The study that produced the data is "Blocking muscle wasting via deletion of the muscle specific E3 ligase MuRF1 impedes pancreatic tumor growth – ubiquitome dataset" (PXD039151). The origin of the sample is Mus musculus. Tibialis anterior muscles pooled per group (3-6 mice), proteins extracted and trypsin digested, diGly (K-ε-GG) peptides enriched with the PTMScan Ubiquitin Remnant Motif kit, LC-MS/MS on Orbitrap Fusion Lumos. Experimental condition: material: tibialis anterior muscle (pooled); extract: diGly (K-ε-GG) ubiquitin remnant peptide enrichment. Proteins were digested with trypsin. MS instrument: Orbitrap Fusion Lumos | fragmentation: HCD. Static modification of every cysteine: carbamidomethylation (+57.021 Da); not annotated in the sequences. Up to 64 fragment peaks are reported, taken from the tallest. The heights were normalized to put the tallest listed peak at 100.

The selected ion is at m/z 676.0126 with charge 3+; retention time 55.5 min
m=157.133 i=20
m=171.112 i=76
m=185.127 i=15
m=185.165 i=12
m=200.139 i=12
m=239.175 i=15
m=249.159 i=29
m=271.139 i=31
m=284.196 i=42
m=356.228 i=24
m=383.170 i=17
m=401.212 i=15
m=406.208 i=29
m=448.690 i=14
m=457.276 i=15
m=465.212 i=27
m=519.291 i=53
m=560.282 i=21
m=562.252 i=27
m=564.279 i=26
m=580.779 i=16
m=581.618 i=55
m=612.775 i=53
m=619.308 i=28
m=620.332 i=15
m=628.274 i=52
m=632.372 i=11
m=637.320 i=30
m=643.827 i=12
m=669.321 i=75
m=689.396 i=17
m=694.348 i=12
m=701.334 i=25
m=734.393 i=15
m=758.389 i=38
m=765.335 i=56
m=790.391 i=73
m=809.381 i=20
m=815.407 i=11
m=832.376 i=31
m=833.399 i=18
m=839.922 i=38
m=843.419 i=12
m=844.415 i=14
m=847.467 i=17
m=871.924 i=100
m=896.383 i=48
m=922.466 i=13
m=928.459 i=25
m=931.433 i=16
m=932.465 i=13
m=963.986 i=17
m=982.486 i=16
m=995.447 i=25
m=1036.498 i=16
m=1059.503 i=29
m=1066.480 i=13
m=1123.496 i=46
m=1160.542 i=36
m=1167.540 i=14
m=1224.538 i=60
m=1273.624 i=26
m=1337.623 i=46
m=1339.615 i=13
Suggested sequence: VAIYK(gg)LTGAVMHYGNM(ox)K
Match confidence: very high
Competing matches: none
Mods: a diglycine remnant of ubiquitin on K5 and oxidation on M16
Molecular formula: C90H144N24O25S2
Calculated mass: 2025.0176 Da
Error: -0.8 ppm
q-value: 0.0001
Precursor neutral mass: 2025.016 Da
Fragment assignments:
465.212,y4
628.274,y5
765.335,y6
383.170,y6(2+)
896.383,y7
448.690,y7(2+)
995.447,y8
1066.480,y9
1123.496,y10
562.252,y10(2+)
1224.538,y11
612.775,y11(2+)
1337.623,y12
669.321,y12(2+)
790.391,y13(2+)
871.924,y14(2+)
581.618,y14(3+)
928.459,y15(2+)
619.308,y15(3+)
963.986,y16(2+)
171.112,b2
284.196,b3
689.396,b5
401.212,y4-CH4SO
564.279,y5-CH4SO
701.334,y6-CH4SO
832.376,y7-CH4SO
1059.503,y10-CH4SO
1160.542,y11-CH4SO
580.779,y11-CH4SO(2+)
1273.624,y12-CH4SO
637.320,y12-CH4SO(2+)
758.389,y13-CH4SO(2+)
839.922,y14-CH4SO(2+)
157.133,int AI-CO
185.127,int AI
356.228,int K(gg)L
406.208,int YK(gg)
457.276,int K(gg)LT
519.291,int IYK(gg)
632.372,int IYK(gg)L